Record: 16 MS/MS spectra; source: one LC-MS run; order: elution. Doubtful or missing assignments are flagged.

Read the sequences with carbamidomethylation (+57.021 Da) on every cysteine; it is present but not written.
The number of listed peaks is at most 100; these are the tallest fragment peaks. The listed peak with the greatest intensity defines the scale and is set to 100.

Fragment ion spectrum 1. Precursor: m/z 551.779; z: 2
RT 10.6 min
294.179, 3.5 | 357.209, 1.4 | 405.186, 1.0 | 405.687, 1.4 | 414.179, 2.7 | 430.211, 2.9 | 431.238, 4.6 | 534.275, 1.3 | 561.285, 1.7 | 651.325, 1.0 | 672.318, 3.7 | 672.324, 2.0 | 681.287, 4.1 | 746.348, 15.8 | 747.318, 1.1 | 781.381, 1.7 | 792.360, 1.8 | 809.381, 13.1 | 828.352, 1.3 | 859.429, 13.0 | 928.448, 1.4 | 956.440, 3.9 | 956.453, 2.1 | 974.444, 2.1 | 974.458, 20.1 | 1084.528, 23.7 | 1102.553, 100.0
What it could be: unknown
Measured neutral mass: 1101.543 Da

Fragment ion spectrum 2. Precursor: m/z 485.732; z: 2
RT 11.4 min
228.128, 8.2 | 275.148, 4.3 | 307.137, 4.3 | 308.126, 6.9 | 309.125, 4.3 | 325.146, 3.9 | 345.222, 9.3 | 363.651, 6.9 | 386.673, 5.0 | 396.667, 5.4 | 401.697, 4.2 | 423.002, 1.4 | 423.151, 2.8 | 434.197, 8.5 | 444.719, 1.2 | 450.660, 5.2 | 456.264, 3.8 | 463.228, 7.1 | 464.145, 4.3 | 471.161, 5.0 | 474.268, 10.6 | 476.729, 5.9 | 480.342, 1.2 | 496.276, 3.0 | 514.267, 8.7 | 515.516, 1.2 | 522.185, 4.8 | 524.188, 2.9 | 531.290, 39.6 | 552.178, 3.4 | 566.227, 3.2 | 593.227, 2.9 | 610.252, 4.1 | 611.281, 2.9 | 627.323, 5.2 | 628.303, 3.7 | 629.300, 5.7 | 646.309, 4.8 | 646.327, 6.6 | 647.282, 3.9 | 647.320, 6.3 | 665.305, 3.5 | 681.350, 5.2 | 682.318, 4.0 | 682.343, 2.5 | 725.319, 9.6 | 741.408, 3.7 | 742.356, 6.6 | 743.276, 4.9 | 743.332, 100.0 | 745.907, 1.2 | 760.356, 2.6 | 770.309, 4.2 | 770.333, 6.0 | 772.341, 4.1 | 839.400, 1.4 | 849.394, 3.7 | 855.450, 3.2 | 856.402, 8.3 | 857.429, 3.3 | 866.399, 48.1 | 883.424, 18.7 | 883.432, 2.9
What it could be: not identified
Measured neutral mass: 969.449 Da

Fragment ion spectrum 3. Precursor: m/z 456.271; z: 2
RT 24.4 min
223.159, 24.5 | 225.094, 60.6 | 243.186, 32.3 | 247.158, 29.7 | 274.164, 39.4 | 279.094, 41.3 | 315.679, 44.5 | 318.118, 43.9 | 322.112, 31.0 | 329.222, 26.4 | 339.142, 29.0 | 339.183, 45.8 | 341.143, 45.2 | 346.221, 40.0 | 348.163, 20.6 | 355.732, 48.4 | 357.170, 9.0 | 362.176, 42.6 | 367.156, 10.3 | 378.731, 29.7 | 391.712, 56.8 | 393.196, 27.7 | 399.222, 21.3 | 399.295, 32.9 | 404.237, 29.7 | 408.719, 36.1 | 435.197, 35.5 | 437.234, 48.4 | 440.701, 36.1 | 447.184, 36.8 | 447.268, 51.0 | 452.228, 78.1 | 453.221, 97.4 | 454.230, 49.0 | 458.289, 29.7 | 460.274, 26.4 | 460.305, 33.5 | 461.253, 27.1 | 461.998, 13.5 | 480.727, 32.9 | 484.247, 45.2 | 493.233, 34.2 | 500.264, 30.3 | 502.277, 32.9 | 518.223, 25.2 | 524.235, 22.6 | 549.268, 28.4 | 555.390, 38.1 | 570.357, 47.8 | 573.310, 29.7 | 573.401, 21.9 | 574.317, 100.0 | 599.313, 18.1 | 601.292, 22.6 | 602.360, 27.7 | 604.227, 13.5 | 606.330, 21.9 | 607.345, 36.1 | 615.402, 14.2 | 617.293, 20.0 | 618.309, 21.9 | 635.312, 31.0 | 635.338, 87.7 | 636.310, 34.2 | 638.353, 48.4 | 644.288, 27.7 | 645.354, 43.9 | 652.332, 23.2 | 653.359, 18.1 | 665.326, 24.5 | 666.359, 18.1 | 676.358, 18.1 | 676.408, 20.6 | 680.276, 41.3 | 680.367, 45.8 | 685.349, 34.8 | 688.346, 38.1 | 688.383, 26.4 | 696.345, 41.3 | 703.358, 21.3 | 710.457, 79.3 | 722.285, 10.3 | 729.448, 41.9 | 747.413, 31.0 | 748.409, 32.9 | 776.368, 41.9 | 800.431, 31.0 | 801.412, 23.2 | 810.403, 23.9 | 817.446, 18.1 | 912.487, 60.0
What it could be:
  NSHLLSIK: weak
Measured neutral mass: 910.527 Da
Labelled peaks:
322.11 → b3-NH3
329.22 → y3-H2O
339.14 → b3
355.73 → y6++
435.20 → b4-NH3
447.27 → parent-H2O++
452.23 → b4
460.31 → y4
555.39 → y5-H2O
573.40 → y5
635.31 → b6-NH3
652.33 → b6
710.46 → y6
747.41 → b7-H2O
748.41 → b7-NH3

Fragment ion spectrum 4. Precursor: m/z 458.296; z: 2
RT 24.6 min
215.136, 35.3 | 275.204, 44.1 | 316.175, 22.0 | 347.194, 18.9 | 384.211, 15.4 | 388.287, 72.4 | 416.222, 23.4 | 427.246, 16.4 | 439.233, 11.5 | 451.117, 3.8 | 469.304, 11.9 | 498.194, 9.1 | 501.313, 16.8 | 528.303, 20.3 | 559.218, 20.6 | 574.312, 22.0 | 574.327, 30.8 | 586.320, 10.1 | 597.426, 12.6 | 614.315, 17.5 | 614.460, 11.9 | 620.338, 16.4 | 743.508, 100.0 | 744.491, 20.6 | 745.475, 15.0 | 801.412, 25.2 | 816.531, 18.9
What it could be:
  TAELLLKK: weak
Measured neutral mass: 914.577 Da
Labelled peaks:
275.20 → y2
388.29 → y3
469.30 → internal ELLL
528.30 → b5
597.43 → y5-NH3
614.46 → y5
743.51 → y6

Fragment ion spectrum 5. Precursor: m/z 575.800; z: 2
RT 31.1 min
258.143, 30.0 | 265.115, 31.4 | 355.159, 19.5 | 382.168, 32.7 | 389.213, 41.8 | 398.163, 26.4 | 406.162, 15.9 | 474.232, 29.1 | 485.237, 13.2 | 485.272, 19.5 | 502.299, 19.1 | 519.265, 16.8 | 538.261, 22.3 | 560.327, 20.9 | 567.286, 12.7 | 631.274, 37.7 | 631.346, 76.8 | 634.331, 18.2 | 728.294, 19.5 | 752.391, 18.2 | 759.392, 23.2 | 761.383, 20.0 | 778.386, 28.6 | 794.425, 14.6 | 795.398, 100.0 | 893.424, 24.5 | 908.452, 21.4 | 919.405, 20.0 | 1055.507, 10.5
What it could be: unassigned
Measured neutral mass: 1149.585 Da

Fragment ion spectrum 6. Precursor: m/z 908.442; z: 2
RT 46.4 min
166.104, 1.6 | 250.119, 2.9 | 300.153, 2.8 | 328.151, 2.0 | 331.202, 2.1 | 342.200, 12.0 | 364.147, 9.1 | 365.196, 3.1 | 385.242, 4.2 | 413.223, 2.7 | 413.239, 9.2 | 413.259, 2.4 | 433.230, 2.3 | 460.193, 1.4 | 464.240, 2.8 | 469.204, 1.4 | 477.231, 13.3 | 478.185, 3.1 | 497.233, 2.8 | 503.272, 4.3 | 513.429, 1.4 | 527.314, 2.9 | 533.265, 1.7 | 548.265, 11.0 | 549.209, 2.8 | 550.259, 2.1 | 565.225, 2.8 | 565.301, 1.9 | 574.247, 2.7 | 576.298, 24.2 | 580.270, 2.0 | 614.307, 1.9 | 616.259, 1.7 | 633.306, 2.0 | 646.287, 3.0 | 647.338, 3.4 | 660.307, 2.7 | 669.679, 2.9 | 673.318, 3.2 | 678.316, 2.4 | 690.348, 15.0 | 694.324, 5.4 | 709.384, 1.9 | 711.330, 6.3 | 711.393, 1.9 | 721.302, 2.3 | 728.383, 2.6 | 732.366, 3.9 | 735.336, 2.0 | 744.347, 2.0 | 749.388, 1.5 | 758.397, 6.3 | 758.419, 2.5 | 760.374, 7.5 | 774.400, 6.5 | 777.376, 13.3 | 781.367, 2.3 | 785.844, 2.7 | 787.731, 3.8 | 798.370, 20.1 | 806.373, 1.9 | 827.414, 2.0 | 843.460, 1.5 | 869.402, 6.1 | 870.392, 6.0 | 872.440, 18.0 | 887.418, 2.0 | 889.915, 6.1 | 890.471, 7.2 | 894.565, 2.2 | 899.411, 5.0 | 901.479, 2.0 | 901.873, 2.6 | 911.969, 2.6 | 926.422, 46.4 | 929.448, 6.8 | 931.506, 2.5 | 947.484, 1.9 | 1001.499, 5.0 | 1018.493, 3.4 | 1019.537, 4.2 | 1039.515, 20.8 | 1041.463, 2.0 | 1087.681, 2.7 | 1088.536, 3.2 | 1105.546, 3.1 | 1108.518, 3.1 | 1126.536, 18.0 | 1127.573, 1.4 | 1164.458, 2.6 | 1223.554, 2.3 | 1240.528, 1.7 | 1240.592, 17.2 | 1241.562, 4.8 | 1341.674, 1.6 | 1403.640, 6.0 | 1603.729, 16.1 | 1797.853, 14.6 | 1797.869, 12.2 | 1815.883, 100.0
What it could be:
  IVEAYNSIGASYANTDK: weak
  VIEAYNSIGASYANTDK: weak
The evidence is split between these peptides.
Measured neutral mass: 1814.869 Da
Labelled peaks (top candidate):
300.15 → internal VEA
342.20 → b3
385.24 → a4
413.24 → b4
477.23 → y4
548.27 → y5
576.30 → b5
673.32 → b6-NH3
690.35 → b6
711.33 → y6
749.39 → a7
777.38 → b7
798.37 → y7
869.40 → y8
872.44 → b8-H2O
890.47 → b8
926.42 → y9
947.48 → b9
1001.50 → b10-NH3
1039.52 → y10
1088.54 → b11-NH3
1105.55 → b11
1108.52 → y11-H2O
1126.54 → y11
1223.55 → y12-NH3
1240.59 → y12
1403.64 → y13
1603.73 → y15
1815.88 → parent

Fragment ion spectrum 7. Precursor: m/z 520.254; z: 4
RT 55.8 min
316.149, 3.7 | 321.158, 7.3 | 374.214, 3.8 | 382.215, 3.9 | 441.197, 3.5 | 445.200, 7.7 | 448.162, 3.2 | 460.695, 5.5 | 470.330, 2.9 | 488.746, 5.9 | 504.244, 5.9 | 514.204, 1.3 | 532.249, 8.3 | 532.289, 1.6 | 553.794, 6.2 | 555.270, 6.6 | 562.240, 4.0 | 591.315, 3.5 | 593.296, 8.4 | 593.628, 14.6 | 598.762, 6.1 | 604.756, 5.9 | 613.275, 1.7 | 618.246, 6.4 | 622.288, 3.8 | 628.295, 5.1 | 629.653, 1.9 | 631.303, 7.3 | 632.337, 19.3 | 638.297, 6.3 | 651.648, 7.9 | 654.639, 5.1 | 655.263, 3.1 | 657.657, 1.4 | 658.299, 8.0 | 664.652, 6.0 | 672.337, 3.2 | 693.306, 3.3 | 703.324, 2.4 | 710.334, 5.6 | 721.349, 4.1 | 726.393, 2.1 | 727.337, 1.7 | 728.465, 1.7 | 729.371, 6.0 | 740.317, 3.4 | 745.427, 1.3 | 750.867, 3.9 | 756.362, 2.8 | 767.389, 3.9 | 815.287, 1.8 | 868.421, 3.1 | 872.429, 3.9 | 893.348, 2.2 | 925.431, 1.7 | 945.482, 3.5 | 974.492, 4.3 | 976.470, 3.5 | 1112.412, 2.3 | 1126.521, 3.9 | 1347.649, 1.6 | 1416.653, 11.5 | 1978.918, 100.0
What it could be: unassigned
Measured neutral mass: 2076.987 Da

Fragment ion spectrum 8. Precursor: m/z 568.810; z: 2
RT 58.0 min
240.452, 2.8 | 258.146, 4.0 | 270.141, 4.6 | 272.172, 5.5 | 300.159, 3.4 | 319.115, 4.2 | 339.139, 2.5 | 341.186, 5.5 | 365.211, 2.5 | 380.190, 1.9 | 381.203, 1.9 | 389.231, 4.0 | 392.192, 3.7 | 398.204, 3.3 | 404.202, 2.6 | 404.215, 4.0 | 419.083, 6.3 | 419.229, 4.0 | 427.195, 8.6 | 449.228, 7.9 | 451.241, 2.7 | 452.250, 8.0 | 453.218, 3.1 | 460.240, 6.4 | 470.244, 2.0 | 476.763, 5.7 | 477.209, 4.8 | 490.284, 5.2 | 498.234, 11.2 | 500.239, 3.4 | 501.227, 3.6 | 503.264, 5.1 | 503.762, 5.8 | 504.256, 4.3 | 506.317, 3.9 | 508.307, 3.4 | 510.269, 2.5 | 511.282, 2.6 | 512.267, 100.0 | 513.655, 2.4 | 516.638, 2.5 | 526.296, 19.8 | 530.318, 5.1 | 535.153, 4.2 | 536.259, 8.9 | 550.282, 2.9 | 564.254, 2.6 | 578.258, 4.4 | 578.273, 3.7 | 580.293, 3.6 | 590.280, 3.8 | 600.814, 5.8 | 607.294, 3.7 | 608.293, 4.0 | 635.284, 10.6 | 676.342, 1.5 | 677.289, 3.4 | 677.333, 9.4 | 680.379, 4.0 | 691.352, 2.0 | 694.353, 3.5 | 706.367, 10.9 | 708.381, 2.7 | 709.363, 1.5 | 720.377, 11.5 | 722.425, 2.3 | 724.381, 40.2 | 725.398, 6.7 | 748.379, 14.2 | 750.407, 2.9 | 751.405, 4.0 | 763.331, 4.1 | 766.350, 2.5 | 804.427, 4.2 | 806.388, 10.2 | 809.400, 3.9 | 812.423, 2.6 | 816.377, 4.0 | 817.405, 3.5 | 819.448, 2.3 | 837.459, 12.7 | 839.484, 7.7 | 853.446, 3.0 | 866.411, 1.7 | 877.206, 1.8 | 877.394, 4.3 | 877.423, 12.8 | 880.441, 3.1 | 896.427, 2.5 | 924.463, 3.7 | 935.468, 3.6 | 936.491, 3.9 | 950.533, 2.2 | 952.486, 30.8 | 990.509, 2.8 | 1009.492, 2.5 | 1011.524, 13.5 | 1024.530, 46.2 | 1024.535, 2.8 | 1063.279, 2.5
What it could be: none found
Measured neutral mass: 1135.605 Da

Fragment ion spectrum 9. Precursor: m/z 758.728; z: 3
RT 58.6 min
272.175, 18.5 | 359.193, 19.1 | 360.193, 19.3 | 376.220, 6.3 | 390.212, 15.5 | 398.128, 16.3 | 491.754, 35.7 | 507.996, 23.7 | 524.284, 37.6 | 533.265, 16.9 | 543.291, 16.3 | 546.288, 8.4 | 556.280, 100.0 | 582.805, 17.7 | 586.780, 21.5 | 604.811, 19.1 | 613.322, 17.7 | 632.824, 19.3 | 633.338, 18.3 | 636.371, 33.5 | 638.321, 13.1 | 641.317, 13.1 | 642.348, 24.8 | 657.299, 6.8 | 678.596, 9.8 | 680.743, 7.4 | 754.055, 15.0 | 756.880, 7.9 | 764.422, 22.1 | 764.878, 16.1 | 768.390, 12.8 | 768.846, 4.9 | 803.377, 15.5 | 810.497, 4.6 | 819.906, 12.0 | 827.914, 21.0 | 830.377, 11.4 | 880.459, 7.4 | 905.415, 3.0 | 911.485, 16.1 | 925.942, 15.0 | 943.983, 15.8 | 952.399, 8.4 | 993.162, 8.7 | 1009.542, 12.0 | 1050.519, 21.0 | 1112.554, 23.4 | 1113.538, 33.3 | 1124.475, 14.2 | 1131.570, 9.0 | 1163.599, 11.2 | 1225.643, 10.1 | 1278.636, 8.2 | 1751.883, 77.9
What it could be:
  ANKGPHYTLEIGNDQIFQTK: strong
Monoisotopic mass: 2273.1440 Da
Share of listed intensity explained: 40%
Backbone bonds with an ion: 8 of 19
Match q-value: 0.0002
Protein: ATP-dependent zinc metalloprotease FtsH (ftsH, A5FGN4)
Measured neutral mass: 2273.162 Da
Residues whose order the peaks leave open: A1-Y7, T8-L9, G12-D14, Q18-K20
Labelled peaks:
359.19 → y3-NH3
376.22 → y3
491.75 → b9++
556.28 → b10++
632.82 → b12-NH3++
636.37 → y5
638.32 → y11-NH3++
764.42 → y6
768.39 → b7
819.91 → b15++
943.98 → y16-NH3++
1050.52 → y9
1163.60 → y10
1751.88 → b16

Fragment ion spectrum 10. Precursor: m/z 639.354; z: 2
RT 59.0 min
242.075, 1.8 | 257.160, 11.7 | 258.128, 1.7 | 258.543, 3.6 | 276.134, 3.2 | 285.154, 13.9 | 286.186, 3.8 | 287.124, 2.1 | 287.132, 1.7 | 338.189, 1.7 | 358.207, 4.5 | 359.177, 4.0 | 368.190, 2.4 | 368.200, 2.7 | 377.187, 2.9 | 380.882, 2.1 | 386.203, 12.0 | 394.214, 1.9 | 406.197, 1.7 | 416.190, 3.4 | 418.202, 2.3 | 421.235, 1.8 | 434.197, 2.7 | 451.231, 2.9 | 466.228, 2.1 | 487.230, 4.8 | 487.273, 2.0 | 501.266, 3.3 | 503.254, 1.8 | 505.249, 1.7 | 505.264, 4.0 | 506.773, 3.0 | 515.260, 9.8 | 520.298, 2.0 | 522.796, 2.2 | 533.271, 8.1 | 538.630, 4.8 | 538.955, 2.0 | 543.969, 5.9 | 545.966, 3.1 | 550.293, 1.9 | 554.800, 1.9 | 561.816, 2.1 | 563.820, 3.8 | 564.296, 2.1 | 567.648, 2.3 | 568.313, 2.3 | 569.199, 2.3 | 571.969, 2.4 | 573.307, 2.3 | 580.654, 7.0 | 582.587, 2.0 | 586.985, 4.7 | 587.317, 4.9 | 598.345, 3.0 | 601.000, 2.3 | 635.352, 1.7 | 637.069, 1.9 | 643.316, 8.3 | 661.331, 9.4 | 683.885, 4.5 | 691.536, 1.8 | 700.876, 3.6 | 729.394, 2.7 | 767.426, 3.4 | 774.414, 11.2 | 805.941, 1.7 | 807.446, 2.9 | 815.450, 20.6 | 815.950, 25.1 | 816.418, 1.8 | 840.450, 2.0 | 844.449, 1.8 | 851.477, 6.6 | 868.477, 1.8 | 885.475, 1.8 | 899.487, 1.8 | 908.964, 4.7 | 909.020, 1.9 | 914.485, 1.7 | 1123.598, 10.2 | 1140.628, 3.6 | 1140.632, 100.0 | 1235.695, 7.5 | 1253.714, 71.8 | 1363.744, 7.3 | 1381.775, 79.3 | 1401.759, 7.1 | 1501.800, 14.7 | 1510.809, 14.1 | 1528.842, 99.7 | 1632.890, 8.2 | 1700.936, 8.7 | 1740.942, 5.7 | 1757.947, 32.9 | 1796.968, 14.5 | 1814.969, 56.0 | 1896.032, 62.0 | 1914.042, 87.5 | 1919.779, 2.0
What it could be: unidentified
Measured neutral mass: 1276.693 Da
Seems to contain ions of: VGGATFQIPMQIRPDRK, 3+, precursor 638.68. Ions: b4 285.15, b5 386.20, b6 533.27, b7 661.33, b8 774.41, y9 1140.63, y10 1253.71, y11 1381.78, y12 1528.84, y14 1700.94, y15 1757.95, y16 1814.97

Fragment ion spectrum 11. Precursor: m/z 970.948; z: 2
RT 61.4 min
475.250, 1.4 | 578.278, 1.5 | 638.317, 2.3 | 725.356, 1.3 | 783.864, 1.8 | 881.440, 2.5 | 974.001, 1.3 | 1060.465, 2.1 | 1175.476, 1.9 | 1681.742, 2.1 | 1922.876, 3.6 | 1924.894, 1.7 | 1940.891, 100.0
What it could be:
  LFDVYKDGYDFDTQSK: strong
Monoisotopic mass: 1939.8840 Da
Share of listed intensity explained: 91%
Backbone bonds with an ion: 6 of 15
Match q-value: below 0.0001
Protein: Thrombospondin type 3 repeat-containing protein (SAMN05444388_10561, A0A1M5NM96)
Measured neutral mass: 1939.881 Da
Residues whose order the peaks leave open: L1-V4, G8-D10, D12-K16
Labelled peaks:
475.25 → b4
578.28 → y5
638.32 → b5
725.36 → y6
881.44 → b7
1060.47 → y9
1175.48 → y10
1940.89 → parent

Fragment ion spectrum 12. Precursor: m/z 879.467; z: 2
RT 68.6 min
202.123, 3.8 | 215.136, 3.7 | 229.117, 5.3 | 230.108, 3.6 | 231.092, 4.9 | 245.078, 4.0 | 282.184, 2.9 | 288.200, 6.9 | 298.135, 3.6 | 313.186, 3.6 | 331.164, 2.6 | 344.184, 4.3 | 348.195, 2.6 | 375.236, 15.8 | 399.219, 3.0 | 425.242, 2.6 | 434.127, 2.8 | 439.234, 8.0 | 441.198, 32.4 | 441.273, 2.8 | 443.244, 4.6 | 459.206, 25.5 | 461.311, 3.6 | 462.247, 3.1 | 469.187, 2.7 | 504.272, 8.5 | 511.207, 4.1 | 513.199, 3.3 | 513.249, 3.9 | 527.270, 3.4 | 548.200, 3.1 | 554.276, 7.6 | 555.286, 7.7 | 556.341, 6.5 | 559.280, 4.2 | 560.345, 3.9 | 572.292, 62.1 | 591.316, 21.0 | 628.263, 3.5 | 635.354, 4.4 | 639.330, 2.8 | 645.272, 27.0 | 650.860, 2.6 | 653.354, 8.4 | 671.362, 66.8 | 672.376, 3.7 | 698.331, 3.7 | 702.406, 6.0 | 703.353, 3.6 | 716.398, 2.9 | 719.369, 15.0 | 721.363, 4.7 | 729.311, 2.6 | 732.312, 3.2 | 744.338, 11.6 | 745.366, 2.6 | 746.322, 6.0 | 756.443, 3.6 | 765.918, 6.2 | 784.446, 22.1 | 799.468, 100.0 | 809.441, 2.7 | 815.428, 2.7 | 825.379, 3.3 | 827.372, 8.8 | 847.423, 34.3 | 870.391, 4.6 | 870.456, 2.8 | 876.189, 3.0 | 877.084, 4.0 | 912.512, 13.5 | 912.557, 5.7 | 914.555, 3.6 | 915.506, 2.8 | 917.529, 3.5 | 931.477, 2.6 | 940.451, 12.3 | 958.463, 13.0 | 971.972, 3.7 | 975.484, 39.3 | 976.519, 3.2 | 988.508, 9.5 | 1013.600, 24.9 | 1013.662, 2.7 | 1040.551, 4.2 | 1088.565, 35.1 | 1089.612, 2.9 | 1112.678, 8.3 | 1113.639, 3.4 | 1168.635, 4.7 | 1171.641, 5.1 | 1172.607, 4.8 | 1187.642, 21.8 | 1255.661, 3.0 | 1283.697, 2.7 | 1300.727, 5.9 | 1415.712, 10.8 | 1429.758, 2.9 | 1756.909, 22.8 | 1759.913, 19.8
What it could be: unassigned
Measured neutral mass: 1756.919 Da
Seems to contain ions of: DITEIVIQQQSESLR, 2+, precursor 879.97. Ions: b2 229.12, y3 375.24, b4 459.21, b5 572.29, b6 671.36, y6 719.37, b7 784.45, y7 847.42, y8 975.48, y9 1088.57, y10 1187.64, b11 1255.66, y11 1300.73, y12 1429.76

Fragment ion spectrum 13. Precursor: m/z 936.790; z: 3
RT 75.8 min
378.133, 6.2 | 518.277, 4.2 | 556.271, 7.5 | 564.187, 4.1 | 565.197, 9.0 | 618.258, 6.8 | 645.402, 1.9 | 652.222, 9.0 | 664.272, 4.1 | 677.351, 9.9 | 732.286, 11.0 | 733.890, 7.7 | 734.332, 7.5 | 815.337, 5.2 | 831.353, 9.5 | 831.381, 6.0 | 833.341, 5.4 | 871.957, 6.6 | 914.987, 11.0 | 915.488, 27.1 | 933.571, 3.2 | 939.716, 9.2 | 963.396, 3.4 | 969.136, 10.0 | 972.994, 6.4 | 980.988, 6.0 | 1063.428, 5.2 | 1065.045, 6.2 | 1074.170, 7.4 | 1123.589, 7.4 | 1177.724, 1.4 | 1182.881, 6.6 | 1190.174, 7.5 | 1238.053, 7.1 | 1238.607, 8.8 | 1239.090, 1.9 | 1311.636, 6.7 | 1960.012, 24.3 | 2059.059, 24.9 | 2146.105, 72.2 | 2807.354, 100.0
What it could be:
  ADFDDVSVMSLYLPSGTNIDRLDHK: strong
Monoisotopic mass: 2807.3436 Da
Share of listed intensity explained: 38%
Backbone bonds with an ion: 6 of 24
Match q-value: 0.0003
Protein: Exodeoxyribonuclease III Xth (Fjoh_0832, A5FLQ0)
Measured neutral mass: 2807.348 Da
Residues whose order the peaks leave open: A1-D2, F3-D5, S10-K25
Labelled peaks:
378.13 → internal DFD
564.19 → b5
732.29 → b7-H2O
831.35 → b8-H2O
914.99 → y16++
1065.05 → y19-NH3++
1238.61 → y11-NH3
1311.64 → y23++
1960.01 → y17
2059.06 → y18
2146.11 → y19

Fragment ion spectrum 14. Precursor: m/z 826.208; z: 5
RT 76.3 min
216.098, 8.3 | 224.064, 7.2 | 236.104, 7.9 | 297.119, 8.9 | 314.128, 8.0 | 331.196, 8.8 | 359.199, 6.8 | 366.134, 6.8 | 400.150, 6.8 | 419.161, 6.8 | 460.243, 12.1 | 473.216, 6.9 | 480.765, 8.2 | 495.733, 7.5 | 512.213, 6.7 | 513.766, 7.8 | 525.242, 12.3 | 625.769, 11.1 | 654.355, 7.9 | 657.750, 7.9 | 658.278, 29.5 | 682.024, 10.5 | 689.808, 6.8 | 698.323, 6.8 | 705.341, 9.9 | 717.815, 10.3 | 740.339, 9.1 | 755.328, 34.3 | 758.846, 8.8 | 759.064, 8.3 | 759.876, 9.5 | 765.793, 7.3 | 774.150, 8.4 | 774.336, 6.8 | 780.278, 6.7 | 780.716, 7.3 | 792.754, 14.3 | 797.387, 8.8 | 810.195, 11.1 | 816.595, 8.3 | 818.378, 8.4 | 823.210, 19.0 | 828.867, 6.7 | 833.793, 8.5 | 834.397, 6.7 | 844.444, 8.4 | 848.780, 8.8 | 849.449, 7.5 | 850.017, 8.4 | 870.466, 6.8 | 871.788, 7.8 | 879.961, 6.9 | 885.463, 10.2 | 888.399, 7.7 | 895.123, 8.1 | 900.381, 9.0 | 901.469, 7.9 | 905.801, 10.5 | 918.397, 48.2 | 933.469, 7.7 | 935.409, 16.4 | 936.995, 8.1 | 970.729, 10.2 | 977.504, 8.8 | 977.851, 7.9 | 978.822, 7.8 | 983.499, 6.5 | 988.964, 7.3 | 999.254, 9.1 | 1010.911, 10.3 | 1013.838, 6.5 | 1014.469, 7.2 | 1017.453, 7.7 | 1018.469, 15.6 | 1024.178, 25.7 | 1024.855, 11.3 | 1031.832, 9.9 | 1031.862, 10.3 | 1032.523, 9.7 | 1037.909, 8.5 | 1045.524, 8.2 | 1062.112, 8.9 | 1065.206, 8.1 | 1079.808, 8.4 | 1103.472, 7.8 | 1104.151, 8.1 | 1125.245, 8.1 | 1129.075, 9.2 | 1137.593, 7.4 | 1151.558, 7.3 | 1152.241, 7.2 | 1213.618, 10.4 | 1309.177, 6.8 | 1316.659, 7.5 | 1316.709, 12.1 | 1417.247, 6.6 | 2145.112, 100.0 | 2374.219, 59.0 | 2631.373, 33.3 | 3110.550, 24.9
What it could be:
  TGAGNAADPYVYNTTSGITQTSSINSHDWFGALINLNKK: strong
Monoisotopic mass: 4126.0032 Da
Share of listed intensity explained: 33%
Backbone bonds with an ion: 10 of 38
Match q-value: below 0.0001
Protein: SusC-like TonB-dependent receptor (Fjoh_0736, A5FLZ8)
Measured neutral mass: 4126.004 Da
Residues whose order the peaks leave open: T1-D8, Y12-N13, G17-I18, T19-Q20, S22-K39
Labelled peaks:
525.24 → b7-H2O
658.28 → b8
682.02 → y18+++
755.33 → b9
848.78 → y23+++
900.38 → b10-H2O
918.40 → b10
1017.45 → b11
1417.25 → y26++
2145.11 → y19
2374.22 → y21
2631.37 → y24
3110.55 → y28

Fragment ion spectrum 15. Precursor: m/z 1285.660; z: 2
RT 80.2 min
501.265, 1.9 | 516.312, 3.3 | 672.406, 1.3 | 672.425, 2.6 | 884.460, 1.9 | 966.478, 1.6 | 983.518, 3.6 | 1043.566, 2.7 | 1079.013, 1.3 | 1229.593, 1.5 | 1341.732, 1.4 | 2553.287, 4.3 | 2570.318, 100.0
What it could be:
  TENIAQNIVMDGAGIELEGVEIVR: strong
Monoisotopic mass: 2569.3058 Da
Share of listed intensity explained: 92%
Backbone bonds with an ion: 6 of 23
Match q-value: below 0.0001
Protein: Outer membrane receptor proteins, mostly Fe transport (SAMN05444388_101457, A0A1M5GKQ4)
Measured neutral mass: 2569.305 Da
Residues whose order the peaks leave open: T1-I8, M10-D11, G12-I15, E16-E18, G19-V20, E21-R24
Labelled peaks:
516.31 → y4
672.41 → y6
884.46 → b8
966.48 → b9-NH3
983.52 → b9
1043.57 → y9
1229.59 → b11
1341.73 → y13
2570.32 → parent

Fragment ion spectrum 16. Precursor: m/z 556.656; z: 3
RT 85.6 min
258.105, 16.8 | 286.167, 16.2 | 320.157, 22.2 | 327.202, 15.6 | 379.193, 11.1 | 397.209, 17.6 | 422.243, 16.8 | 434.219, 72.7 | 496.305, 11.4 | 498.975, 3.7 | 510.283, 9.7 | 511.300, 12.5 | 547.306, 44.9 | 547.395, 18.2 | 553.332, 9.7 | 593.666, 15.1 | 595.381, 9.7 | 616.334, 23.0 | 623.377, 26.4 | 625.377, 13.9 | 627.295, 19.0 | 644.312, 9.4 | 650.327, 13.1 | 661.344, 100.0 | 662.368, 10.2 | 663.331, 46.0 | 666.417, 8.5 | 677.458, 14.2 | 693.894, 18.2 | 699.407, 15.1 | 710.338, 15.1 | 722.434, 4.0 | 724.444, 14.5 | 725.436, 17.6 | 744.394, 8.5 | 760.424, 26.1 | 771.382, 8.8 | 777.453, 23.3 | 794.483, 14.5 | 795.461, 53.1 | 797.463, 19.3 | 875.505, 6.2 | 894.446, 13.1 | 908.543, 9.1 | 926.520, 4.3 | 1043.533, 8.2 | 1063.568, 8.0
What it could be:
  TLAPLIDALVNLVCR: strong
Monoisotopic mass: 1666.9440 Da
Share of listed intensity explained: 44%
Backbone bonds with an ion: 6 of 14
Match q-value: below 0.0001
Measured neutral mass: 1666.946 Da
Residues whose order the peaks leave open: T1-L5, I6-A8, V13-R15
Labelled peaks:
327.20 → internal LVN
434.22 → y3
496.31 → b5
547.31 → y4
623.38 → internal PLIDAL
644.31 → y5-NH3
661.34 → y5
760.42 → y6
777.45 → b8-H2O
795.46 → b8
908.54 → b9

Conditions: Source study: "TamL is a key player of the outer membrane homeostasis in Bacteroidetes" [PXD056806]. The sample was taken from Flavobacterium johnsoniae. The sample: medium: CYE medium. The peptides come from proteins digested with trypsin. Acquisition instrument: timsTOF Pro.